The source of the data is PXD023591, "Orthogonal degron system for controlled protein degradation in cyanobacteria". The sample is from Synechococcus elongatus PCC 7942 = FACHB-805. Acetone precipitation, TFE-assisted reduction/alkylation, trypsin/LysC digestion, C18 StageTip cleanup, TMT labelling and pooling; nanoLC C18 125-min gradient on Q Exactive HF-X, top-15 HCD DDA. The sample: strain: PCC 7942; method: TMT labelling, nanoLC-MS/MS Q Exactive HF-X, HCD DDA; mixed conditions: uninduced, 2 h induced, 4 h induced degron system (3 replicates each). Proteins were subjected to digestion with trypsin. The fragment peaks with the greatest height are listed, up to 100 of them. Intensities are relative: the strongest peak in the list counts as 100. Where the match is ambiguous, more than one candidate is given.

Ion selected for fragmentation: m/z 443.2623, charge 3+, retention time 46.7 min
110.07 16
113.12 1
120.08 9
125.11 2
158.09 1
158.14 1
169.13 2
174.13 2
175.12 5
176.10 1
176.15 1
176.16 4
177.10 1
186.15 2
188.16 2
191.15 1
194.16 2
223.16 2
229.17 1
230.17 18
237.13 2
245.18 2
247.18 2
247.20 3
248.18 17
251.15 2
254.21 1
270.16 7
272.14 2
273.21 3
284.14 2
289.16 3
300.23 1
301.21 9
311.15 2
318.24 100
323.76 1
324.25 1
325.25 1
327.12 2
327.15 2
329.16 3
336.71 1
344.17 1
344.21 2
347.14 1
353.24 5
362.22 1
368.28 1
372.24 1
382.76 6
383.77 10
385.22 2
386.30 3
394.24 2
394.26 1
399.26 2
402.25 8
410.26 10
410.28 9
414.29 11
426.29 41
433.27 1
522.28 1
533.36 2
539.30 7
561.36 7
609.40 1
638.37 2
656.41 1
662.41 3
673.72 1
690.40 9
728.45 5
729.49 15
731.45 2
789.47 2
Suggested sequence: [TMT6plex]-AIFEVHLNR
Estimated probability: 0.99
Also possible: none in contention
Share of listed intensity explained: 31%
Cleavages seen: 8 of 8
Protein: Uncharacterized AAA domain-containing protein ycf46 (Synpcc7942_1620, Q31MR9)
Position in protein: 400-408
Assignments: 110.07 imm(H), 120.08 imm(F), 158.09 y(1)-NH3, 175.12 y(1), 230.17 cleaved tag, 270.16 y(4)++, 272.14 y(2)-NH3, 273.21 a(1), 289.16 y(2), 301.21 b(1), 385.22 y(3)-NH3, 386.30 a(2), 402.25 y(3), 414.29 b(2), 522.28 y(4)-NH3, 533.36 a(3), 539.30 y(4), 561.36 b(3), 638.37 y(5), 662.41 a(4), 690.40 b(4), 789.47 b(5)